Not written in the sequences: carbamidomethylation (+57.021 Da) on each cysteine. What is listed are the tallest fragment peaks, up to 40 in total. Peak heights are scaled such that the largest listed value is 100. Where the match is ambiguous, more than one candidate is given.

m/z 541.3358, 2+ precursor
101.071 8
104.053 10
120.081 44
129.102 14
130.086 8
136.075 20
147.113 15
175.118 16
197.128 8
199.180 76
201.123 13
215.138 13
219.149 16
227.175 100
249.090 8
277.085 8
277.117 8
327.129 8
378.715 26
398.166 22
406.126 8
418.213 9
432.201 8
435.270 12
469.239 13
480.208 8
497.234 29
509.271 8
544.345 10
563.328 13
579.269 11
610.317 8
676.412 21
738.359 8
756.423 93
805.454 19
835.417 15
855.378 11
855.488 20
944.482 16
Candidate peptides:
- LLVPDNAVIK (confidence 0.90)
Precursor mass error: +2.5 ppm
Intensity explained: 56%
Cleavages seen: 4 of 9
Source protein: Importin-4-like isoform X1 (LOC116296419, A0A6P8I6G0)
Observed mass: 1080.657 Da
Order not shown by the fragments: P4-D5, N6-I9
Fragment matches: 129.10 is y1-H2O; 130.09 is y1-NH3; 147.11 is y1; 197.13 is int VP; 199.18 is a2; 227.18 is b2; 327.13 is int PDN; 378.72 is y7++; 398.17 is int PDNA; 497.23 is int PDNAV; 544.35 is y5; 610.32 is int PDNAVI; 756.42 is y7; 855.49 is y8

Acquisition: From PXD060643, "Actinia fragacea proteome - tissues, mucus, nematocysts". Derived from Actinia fragacea. Sample details: material: nematocysts; extract: SDT buffer protein extract, trypsin digest. Proteins were subjected to digestion with trypsin. Mass spectrometer used: Q Exactive HF.